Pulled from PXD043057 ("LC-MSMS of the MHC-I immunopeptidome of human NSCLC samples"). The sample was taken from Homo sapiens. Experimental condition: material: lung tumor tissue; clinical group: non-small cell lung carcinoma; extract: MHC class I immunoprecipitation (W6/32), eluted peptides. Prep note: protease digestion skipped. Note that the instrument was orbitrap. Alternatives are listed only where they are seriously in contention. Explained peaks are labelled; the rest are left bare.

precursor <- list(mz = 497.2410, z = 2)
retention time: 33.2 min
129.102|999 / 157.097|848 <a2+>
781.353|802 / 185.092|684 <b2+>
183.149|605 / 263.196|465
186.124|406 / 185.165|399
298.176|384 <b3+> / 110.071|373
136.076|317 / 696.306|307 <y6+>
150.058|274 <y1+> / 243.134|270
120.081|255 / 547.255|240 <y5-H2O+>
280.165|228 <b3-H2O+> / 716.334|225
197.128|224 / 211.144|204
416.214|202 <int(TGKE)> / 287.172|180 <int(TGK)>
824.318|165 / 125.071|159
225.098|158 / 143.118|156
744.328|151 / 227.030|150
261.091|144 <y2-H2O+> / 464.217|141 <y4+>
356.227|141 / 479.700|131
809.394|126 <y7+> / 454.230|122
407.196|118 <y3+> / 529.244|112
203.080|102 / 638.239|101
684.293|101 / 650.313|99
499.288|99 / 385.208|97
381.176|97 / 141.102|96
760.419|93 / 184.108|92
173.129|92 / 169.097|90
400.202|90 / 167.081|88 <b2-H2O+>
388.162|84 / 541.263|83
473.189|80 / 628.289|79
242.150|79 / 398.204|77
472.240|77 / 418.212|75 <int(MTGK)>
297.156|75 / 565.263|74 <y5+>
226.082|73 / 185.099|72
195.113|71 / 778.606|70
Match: SPIMTGKEM
Match probability: 0.99
Chemical formula: C41H72N10O14S2; Monoisotopic mass: 992.4671 Da; Mass error: +0.4 ppm; Explained intensity: 31%; Backbone bonds with an ion: 6 of 8; Species: Homo sapiens; Order taken from the database: S1-P2, K7-E8